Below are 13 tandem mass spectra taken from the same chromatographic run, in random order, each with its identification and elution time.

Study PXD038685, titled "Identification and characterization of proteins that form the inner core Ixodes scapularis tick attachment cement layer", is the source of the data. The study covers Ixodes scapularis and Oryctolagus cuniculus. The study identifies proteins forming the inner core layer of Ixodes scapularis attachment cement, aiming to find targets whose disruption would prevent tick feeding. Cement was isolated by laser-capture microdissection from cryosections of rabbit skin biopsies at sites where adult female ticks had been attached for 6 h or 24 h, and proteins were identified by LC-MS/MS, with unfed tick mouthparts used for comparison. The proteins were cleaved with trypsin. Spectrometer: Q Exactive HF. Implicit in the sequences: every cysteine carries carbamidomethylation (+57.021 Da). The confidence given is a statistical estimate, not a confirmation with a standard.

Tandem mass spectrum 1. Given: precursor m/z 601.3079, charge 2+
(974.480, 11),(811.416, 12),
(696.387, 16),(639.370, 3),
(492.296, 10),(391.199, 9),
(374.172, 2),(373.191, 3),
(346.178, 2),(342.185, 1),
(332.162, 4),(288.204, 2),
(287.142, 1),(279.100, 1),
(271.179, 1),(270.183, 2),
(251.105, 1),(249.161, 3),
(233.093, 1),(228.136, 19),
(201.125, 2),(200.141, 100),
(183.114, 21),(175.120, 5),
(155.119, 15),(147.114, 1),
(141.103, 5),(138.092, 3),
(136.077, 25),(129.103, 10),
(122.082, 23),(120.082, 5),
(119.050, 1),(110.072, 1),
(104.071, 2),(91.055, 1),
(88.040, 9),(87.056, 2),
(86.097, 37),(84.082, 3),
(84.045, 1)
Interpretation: NLYDGFGFLR
Assignment confidence: 99%
Peaks accounted for: 86.097: imm L/I, 87.056: a1, 88.040: imm D, 120.082: imm F, 136.077: imm Y, 175.120: y1, 200.141: a2, 228.136: b2, 251.105: internal YD-CO, 271.179: y2-NH3, 279.100: internal YD, 288.204: y2, 373.191: b3-H2O, 374.172: b3-NH3, 391.199: b3, 492.296: y4, 639.370: y5, 696.387: y6, 811.416: y7, 974.480: y8
RT (min): 109.3

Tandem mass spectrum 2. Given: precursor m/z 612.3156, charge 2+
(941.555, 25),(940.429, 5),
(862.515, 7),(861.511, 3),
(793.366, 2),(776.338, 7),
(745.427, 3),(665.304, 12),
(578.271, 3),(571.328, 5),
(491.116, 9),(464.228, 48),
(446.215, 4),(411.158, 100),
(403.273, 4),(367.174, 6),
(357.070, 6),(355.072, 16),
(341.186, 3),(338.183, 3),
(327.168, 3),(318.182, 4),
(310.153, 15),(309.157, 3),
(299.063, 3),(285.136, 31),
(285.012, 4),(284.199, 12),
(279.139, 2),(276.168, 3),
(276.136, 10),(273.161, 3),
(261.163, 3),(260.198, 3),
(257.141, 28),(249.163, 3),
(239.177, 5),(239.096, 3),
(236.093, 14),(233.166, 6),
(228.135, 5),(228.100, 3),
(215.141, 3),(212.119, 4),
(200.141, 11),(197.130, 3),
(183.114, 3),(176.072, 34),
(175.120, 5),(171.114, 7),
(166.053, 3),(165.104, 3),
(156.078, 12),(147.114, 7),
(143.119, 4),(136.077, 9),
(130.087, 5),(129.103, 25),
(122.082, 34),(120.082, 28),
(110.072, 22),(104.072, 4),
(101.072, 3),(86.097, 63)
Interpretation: LGLFQSNPGPGH
Assignment confidence: 99%
Peaks accounted for: 86.097: imm L/I, 101.072: imm Q, 110.072: imm H, 120.082: imm F, 143.119: a2, 156.078: y1, 171.114: b2, 284.199: b3, 309.157: internal PGPG, 310.153: y3, 318.182: internal GLF, 367.174: y4, 464.228: y5, 578.271: y6, 665.304: y7, 776.338: y8-NH3, 793.366: y8, 940.429: y9
RT (min): 79.5

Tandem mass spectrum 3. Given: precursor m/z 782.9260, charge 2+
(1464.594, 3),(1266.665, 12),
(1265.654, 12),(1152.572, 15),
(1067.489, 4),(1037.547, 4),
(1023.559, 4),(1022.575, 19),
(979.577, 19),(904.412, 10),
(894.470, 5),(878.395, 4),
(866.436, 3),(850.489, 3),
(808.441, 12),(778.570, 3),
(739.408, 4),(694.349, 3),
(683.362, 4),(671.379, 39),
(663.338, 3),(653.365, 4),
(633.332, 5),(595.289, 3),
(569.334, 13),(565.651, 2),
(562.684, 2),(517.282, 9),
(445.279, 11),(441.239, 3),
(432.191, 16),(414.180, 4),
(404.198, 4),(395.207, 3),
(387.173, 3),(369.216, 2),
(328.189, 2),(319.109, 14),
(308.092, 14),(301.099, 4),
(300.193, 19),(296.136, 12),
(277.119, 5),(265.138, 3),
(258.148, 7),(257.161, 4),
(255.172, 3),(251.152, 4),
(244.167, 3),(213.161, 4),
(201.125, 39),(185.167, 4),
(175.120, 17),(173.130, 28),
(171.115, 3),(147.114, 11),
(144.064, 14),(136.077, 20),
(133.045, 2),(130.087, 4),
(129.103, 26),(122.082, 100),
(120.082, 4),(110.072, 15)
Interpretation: SLVLDTQHPEGLQK
Assignment confidence: 99%
Peaks accounted for: 110.072: imm H, 129.103: y1-H2O, 130.087: y1-NH3, 147.114: y1, 173.130: a2, 201.125: b2, 257.161: y2-H2O, 258.148: y2-NH3, 300.193: b3, 328.189: internal VLD, 445.279: y4, 633.332: y11^2, 653.365: y6-H2O, 671.379: y6, 739.408: y13^2, 808.441: y7, 894.470: b8, 1037.547: y9, 1152.572: y10, 1265.654: y11, 1266.665: y11 iso1
RT (min): 65.1

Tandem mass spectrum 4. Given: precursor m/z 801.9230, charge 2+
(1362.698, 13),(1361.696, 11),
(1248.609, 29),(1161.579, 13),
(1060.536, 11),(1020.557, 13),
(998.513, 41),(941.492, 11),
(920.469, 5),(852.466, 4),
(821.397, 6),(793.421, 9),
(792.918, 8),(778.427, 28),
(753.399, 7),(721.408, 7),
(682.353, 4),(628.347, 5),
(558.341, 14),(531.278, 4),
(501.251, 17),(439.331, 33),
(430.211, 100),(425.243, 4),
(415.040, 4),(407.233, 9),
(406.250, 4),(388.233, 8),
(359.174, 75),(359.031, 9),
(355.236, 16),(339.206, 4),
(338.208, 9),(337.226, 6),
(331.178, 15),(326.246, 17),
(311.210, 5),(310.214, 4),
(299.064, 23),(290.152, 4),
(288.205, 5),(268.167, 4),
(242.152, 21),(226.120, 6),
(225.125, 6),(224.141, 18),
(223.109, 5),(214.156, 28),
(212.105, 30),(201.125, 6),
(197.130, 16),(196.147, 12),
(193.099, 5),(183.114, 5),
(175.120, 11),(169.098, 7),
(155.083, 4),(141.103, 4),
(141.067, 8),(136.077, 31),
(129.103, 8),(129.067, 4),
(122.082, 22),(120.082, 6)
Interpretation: QLISYGYGYGLGGVR
Assignment confidence: 99%
Peaks accounted for: 136.077: imm Y, 175.120: y1, 214.156: a2, 224.141: b2-H2O, 225.125: b2-NH3, 242.152: b2, 337.226: b3-H2O, 338.208: b3-NH3, 355.236: b3, 388.233: y4, 425.243: b4-NH3, 558.341: y6, 721.408: y7, 778.427: y8, 792.918: parent-H2O^2, 793.421: parent-H2O^2 iso1, 941.492: y9, 998.513: y10, 1161.579: y11, 1248.609: y12, 1361.696: y13, 1362.698: y13 iso1
RT (min): 90.0

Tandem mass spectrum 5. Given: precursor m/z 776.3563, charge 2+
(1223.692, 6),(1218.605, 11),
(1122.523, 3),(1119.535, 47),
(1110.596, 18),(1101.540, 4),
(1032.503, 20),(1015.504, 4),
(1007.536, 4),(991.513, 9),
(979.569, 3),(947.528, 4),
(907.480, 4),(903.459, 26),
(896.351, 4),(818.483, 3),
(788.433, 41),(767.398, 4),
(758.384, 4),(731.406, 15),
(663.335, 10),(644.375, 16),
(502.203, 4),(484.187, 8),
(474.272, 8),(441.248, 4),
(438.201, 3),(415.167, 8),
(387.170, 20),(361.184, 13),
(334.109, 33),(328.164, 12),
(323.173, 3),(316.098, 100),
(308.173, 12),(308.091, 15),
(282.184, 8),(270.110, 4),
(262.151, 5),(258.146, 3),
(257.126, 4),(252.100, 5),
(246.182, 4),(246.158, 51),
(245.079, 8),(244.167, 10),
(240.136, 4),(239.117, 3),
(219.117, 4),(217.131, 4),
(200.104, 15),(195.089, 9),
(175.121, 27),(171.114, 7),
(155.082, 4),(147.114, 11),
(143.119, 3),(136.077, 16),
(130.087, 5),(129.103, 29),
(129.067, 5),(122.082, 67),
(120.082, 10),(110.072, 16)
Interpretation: EGM[+15.9949]VSEDGSGLLDAR
Assignment confidence: 99%
Peaks accounted for: 143.119: internal GL-CO, 171.114: internal GL, 175.121: y1, 240.136: internal SGL-H2O, 245.079: internal ED, 246.158: y2, 258.146: internal SGL, 270.110: b3-CH4SO, 316.098: b3-H2O, 334.109: b3, 361.184: y3, 415.167: b4-H2O, 474.272: y4, 502.203: b5-H2O, 644.375: y6, 731.406: y7, 788.433: y8, 903.459: y9, 1032.503: y10, 1119.535: y11, 1218.605: y12
RT (min): 67.3

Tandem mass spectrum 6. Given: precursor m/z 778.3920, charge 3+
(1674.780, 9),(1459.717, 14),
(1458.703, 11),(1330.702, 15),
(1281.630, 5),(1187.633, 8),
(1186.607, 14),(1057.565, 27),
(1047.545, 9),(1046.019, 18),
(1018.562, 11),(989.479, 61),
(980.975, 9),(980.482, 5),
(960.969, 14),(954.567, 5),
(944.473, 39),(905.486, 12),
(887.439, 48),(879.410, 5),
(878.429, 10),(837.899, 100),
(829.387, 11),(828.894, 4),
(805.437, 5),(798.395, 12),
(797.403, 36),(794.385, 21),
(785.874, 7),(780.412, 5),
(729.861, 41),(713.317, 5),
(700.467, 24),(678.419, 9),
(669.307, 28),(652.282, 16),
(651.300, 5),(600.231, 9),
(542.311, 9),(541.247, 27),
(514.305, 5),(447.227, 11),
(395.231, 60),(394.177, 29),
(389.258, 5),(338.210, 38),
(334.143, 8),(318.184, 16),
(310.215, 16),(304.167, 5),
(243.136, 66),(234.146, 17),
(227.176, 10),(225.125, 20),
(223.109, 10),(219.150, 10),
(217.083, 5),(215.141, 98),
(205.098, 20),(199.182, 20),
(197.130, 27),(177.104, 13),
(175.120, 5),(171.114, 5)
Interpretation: ELIGFVSEGSQELFKQFCSK
Assignment confidence: 99%
Peaks accounted for: 171.114: internal IG, 177.104: internal GF-CO, 199.182: internal LI-CO, 205.098: internal GF, 215.141: a2, 217.083: internal SE, 225.125: b2-H2O, 227.176: internal LI, 234.146: y2, 243.136: b2, 304.167: internal GFV, 318.184: internal IGF, 338.210: b3-H2O, 389.258: internal LFK, 394.177: y3, 395.231: b4-H2O, 541.247: y4, 651.300: y5-H2O, 652.282: y5-NH3, 669.307: y5, 729.861: y12^2, 785.874: y13-NH3^2, 794.385: y13^2, 797.403: y6, 828.894: y14-H2O^2, 829.387: y14-NH3^2, 837.899: y14^2, 878.429: y15-H2O^2, 887.439: y15^2, 944.473: y7, 960.969: y16^2, 980.482: y17-H2O^2, 980.975: y17-NH3^2, 989.479: y17^2, 1046.019: y18^2, 1057.565: y8, 1186.607: y9, 1458.703: y12, 1459.717: y12 iso1, 1674.780: y14
RT (min): 114.2

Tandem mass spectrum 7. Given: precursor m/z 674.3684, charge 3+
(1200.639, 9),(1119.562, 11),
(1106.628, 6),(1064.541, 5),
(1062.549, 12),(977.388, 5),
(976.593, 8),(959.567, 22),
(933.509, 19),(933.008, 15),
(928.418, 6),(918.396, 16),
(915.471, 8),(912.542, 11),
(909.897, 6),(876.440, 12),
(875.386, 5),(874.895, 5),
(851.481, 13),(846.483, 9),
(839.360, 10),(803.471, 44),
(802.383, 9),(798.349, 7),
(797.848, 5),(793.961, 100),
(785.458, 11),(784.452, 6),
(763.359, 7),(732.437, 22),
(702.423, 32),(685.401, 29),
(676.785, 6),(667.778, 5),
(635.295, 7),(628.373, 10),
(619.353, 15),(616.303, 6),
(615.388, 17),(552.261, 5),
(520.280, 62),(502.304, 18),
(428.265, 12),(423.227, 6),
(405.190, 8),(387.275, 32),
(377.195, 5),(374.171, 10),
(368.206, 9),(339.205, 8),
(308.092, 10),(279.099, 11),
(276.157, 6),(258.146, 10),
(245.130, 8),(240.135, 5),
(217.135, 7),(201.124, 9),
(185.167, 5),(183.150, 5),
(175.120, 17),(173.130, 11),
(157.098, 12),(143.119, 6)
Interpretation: GVYDPNRIFGVTSLDIVR
Assignment confidence: 99%
Peaks accounted for: 157.098: b2, 173.130: internal VT-CO, 175.120: y1, 201.124: internal VT, 240.135: internal GVT-H2O, 258.146: internal GVT, 279.099: internal YD, 368.206: internal PNR, 387.275: y3, 502.304: y4, 615.388: y5, 685.401: y6-NH3, 702.423: y6, 785.458: y7-H2O, 793.961: y14^2, 802.383: b7, 803.471: y7, 851.481: y15^2, 915.471: b8, 933.008: y16^2, 933.509: y16^2 iso1, 959.567: y9, 1062.549: b9, 1106.628: y10, 1119.562: b10, 1200.639: b11-H2O
RT (min): 103.1

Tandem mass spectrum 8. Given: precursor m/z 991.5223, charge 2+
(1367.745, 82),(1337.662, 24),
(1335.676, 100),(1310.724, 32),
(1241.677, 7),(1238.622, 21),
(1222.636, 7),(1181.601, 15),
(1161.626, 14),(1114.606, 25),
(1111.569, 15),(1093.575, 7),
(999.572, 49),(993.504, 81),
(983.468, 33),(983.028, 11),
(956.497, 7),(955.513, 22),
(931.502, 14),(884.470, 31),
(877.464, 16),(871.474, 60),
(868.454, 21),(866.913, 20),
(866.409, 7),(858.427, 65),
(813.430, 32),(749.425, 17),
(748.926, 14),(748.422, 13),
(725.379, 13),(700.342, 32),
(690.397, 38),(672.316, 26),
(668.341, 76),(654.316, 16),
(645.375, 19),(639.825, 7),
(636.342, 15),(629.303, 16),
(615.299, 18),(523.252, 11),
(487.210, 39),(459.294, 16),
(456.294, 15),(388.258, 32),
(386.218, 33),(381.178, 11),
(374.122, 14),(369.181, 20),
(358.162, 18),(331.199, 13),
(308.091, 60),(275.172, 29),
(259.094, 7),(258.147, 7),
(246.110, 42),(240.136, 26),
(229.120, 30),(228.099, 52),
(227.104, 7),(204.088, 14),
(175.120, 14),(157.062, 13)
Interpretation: LDEEKGPVDKPEWALGAK
Assignment confidence: 99%
Peaks accounted for: 229.120: b2, 258.147: y3-NH3, 275.172: y3, 358.162: b3, 369.181: internal GPVD, 374.122: internal DEE, 388.258: y4, 459.294: y5, 487.210: b4, 615.299: b5, 645.375: y6, 654.316: b6-H2O, 672.316: b6, 748.422: y14^2, 748.926: y14^2 iso1, 749.425: y14^2 iso2, 868.454: b8, 871.474: y8, 877.464: y16^2, 983.468: b9, 999.572: y9, 1093.575: b10-H2O, 1111.569: b10, 1114.606: y10, 1310.724: y12, 1337.662: b12, 1367.745: y13
RT (min): 69.1

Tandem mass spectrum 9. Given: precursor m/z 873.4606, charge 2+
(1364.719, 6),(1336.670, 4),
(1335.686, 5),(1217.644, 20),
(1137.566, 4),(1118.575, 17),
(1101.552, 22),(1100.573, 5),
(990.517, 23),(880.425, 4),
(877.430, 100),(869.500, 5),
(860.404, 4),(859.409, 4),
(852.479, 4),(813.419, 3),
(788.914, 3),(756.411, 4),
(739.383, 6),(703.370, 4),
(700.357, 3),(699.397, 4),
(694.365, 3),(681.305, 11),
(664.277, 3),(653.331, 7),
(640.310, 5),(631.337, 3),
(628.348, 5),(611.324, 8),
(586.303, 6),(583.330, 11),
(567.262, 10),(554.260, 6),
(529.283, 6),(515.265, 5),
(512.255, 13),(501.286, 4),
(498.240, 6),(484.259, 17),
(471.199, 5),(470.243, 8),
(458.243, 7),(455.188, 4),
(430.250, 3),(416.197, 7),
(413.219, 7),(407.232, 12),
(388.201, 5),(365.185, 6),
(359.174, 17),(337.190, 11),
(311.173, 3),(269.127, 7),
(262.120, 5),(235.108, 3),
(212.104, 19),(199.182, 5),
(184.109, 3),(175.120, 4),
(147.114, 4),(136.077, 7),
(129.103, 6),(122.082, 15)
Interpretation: LGPNFVQIPVNCPYK
Assignment confidence: 99%
Peaks accounted for: 129.103: y1-H2O, 136.077: imm Y, 147.114: y1, 184.109: internal PN-CO, 212.104: internal PN, 262.120: internal NF, 269.127: internal GPN, 311.173: internal PVN, 359.174: internal PNF, 365.185: b4-NH3, 407.232: y3, 416.197: internal GPNF, 458.243: internal PNFV, 501.286: a5, 512.255: b5-NH3, 529.283: b5, 567.262: y4, 586.303: internal PNFVQ, 611.324: b6-NH3, 628.348: b6, 664.277: y5-NH3, 681.305: y5, 739.383: b7-NH3, 756.411: b7, 852.479: b8-NH3, 860.404: y7-NH3, 869.500: b8, 877.430: y7, 990.517: y8, 1101.552: y9-NH3, 1118.575: y9, 1217.644: y10, 1364.719: y11
RT (min): 91.3

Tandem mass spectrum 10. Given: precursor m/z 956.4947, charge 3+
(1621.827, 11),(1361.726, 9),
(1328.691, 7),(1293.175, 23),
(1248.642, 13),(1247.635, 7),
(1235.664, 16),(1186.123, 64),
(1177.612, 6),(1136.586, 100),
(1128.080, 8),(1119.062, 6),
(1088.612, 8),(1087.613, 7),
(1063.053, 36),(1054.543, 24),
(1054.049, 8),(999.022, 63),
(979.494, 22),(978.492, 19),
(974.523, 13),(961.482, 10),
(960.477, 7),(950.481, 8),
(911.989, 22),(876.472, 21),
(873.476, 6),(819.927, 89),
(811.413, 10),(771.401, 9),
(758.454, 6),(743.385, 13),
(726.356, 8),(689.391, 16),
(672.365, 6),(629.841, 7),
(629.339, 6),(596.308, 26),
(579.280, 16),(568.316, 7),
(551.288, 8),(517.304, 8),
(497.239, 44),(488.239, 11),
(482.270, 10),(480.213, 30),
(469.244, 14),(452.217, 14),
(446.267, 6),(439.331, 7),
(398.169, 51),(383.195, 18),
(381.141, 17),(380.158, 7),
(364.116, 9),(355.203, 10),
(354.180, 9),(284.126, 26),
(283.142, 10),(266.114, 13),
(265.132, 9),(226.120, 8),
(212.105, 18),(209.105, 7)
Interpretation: NPADVVFQSSALPGPEAAIANEPNRFR
Assignment confidence: 99%
Peaks accounted for: 212.105: b2, 265.132: b3-H2O, 266.114: b3-NH3, 283.142: b3, 284.126: internal PAD, 380.158: b4-H2O, 381.141: b4-NH3, 383.195: internal PADV, 398.169: b4, 452.217: internal PGPEA, 469.244: a5, 480.213: b5-NH3, 497.239: b5, 568.316: a6, 579.280: b6-NH3, 596.308: b6, 629.339: internal PADVVF, 629.841: y11^2, 672.365: y5-NH3, 689.391: y5, 726.356: b7-NH3, 743.385: b7, 771.401: y14^2, 811.413: y15-NH3^2, 819.927: y15^2, 876.472: y16^2, 911.989: y17^2, 950.481: parent-H2O^3, 999.022: y19^2, 1054.049: y20-H2O^2, 1054.543: y20-NH3^2, 1063.053: y20^2, 1128.080: y21-NH3^2, 1136.586: y21^2, 1177.612: y22-NH3^2, 1186.123: y22^2, 1235.664: y23^2, 1293.175: y24^2, 1328.691: y25^2, 1621.827: y15-NH3
RT (min): 93.6

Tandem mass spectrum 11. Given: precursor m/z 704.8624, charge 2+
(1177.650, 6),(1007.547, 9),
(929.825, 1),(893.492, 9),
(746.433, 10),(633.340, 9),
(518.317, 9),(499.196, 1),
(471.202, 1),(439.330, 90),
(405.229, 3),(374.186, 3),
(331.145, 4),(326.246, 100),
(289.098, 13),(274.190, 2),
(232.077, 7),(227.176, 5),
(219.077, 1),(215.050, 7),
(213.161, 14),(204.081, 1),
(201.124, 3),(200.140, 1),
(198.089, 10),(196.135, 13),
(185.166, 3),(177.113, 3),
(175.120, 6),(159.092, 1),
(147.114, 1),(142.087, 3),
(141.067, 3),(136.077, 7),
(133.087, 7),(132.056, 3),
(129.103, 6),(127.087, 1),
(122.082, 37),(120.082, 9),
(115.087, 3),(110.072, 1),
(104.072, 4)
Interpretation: ACGLNFLDLMVR
Assignment confidence: 98%
Peaks accounted for: 120.082: imm F, 175.120: y1, 204.081: a2, 232.077: b2, 274.190: y2, 289.098: b3, 331.145: internal CGL, 405.229: y3, 499.196: b5-NH3, 518.317: y4, 633.340: y5, 746.433: y6, 893.492: y7, 1007.547: y8, 1177.650: y10
RT (min): 121.8

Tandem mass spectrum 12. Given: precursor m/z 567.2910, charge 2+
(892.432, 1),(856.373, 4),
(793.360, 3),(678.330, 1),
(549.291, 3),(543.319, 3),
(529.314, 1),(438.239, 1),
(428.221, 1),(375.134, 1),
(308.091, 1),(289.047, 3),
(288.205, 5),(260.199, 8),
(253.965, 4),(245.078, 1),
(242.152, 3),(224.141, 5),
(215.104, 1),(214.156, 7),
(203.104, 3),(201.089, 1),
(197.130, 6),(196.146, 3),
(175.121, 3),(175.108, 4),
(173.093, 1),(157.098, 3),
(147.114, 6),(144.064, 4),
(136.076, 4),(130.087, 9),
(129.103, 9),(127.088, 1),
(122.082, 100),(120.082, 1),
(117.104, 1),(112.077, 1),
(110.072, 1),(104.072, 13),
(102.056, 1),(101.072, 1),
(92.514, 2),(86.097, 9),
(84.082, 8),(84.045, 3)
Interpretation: QLVDESSDIK
Assignment confidence: 99%
Peaks accounted for: 84.045: imm E-H2O, 84.082: imm K-NH3, 86.097: imm L/I, 101.072: a1, 102.056: imm E, 129.103: y1-H2O, 130.087: y1-NH3, 147.114: y1, 214.156: a2, 224.141: b2-H2O, 242.152: b2, 260.199: y2, 438.239: b4-H2O, 549.291: y5, 678.330: y6, 793.360: y7, 856.373: b8-H2O, 892.432: y8
RT (min): 52.6

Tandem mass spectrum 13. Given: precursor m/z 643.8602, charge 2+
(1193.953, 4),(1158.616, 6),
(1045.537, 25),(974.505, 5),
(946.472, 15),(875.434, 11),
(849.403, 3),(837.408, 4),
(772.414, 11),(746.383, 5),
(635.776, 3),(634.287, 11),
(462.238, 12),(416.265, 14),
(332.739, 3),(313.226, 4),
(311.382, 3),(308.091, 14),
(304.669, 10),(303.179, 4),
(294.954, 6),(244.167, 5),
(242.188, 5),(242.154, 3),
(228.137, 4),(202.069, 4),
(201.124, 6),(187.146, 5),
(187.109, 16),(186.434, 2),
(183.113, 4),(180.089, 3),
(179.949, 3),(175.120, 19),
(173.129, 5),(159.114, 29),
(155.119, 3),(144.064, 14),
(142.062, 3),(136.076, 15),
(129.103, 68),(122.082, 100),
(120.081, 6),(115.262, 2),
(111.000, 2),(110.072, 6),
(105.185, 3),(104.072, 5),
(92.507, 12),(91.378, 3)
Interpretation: KLAVENSELQR
Assignment confidence: 99%
Peaks accounted for: 175.120: y1, 242.188: b2, 303.179: y2, 313.226: b3, 416.265: y3, 746.383: y6, 875.434: y7, 974.505: y8, 1045.537: y9, 1158.616: y10
RT (min): 49.9